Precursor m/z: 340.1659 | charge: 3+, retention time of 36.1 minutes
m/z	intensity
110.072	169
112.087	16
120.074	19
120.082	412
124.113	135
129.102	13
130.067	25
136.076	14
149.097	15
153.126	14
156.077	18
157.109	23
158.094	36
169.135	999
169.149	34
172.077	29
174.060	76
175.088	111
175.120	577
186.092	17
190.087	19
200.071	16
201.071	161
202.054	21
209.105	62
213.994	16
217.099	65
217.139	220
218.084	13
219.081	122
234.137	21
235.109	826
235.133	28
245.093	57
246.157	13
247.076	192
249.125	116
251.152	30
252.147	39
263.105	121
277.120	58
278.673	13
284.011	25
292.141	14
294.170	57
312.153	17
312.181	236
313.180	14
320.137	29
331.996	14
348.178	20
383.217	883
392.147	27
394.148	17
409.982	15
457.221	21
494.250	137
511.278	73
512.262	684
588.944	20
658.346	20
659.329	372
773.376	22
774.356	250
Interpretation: LMDFQ(+0.98)AHR, 0.99
Mods: deamidation on Q5
Elemental formula: C44H67N13O13S
Calculated mass: 1017.4702 Da
Error: +5.6 ppm
Explained intensity: 71%
Observed mass: 1017.476 Da
Order not fixed by the main ion series: L1-M2
Peak annotations: 383.217 (y3), 235.109 (internal-DF-CO), 512.262 (y4), 175.120 (y1), 120.082 (immonium F), 659.329 (y5), 774.356 (y6), 312.181 (y2), 217.139 (a2), 247.076 (internal-MD), 110.072 (immonium H), 494.250 (y4-H2O), 219.081 (internal-MD-CO), 263.105 (internal-DF), 249.125 (internal-FQ(+0.98)-CO), 209.105 (internal-AH), 277.120 (internal-FQ(+0.98)), 294.170 (y2-H2O), 158.094 (y1-NH3), 392.147 (internal-DFQ(+0.98)), 157.109 (y1-H2O), 394.148 (internal-MDF), 112.087 (immonium R-NH3)

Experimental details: Species of origin: Homo sapiens. Protein cleavage by trypsin. Which fragmentation method? HCD.